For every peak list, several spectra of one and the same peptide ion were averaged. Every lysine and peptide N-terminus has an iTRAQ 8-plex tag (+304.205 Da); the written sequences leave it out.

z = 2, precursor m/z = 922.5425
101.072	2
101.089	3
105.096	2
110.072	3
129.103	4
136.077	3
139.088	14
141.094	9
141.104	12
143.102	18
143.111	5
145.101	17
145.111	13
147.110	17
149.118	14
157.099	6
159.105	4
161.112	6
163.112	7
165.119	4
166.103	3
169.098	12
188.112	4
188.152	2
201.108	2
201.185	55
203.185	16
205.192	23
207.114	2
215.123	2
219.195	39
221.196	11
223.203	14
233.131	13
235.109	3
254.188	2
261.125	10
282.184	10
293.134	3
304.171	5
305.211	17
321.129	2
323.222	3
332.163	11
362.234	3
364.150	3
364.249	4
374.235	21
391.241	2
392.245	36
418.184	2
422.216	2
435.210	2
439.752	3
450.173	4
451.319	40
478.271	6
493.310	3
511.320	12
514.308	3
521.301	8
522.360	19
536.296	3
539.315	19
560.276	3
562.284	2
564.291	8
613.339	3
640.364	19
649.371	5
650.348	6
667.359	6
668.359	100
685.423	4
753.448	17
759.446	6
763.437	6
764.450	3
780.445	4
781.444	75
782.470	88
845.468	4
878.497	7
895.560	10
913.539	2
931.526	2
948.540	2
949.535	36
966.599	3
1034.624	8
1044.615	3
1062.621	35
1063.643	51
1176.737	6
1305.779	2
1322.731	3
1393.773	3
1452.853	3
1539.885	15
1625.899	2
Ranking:
1. SFELPALPYAK - very high, 99%
Modifications: only the fixed ones; Molecular formula: C74[13C]14H138N18[15N]2O22; Matched intensity: 62%; Cleavages seen: 10 of 10; Protein's organism: Escherichia coli; Order taken from the database: none
Fragment ions:
136.077 → imm Y
141.104 → internal PA-28
169.098 → internal PA
207.114 → internal YA-28
233.131 → internal PY-28
235.109 → internal YA
261.125 → internal PY
282.184 → internal LPA
305.211 → cleaved tag
332.163 → internal PYA
364.249 → a1
392.245 → b1
451.319 → y1
511.320 → a2
521.301 → b2-18
522.360 → y2
539.315 → b2
613.339 → internal PALPYA
640.364 → a3
650.348 → b3-18
668.359 → b3
685.423 → y3
753.448 → a4
763.437 → b4-18
764.450 → b4-18 iso1
781.444 → b4
782.470 → y4
878.497 → b5
895.560 → y5
913.539 → parent-18^2+
931.526 → b6-18
949.535 → b6
966.599 → y6
1034.624 → a7
1044.615 → b7-18
1062.621 → b7
1063.643 → y7
1176.737 → y8
1305.779 → y9
1322.731 → b9
1393.773 → b10
1452.853 → y10

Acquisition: Source organism: Escherichia coli. How were the ions fragmented? By HCD.